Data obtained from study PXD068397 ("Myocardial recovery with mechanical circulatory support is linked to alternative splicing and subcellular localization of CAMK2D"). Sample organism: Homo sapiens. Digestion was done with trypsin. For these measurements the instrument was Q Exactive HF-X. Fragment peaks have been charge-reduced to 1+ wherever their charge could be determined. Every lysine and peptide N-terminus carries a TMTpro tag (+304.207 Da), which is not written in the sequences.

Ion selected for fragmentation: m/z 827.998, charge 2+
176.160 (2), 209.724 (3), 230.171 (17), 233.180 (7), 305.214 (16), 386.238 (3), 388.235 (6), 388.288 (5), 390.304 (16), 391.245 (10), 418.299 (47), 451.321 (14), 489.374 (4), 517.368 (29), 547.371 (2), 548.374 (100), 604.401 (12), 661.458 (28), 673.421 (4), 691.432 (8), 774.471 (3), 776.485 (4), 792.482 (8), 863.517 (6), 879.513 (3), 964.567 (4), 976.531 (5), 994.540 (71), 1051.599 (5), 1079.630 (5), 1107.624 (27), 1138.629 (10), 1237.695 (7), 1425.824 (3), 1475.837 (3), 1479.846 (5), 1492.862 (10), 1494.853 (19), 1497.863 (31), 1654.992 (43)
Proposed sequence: LVSSTSDLPK
Confidence in the match: 99%
Modifications: only the fixed ones; Formula: C61[13C]14H129N13[15N]4O23; Calculated monoisotopic mass: 1653.9798 Da; Matched intensity: 79%; Bond coverage: 9 of 9; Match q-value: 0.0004; Source protein: Hydroxymethylglutaryl-CoA synthase, mitochondrial (HMGCS2, P54868); Species: Homo sapiens; Observed mass: 1653.981 Da; Stretches of unproven order: none
Fragment assignments: 548.374 y2+ | 994.540 b7+ | 418.299 b1+ | 1654.992 prec+ | 517.368 b2+ | 661.458 y3+ | 1107.624 b8+ | 390.304 a1+ | 305.214 cleaved tag | 451.321 y1+ | 604.401 b3+ | 1138.629 y8+ | 691.432 b4+ | 792.482 b5+ | 1237.695 y9+ | 863.517 y5+ | 1079.630 a8+ | 1051.599 y7+ | 976.531 b7-H2O+ | 776.485 y4+ | 964.567 y6+ | 673.421 b4-H2O+ | 489.374 a2+ | 879.513 b6+ | 774.471 b5-H2O+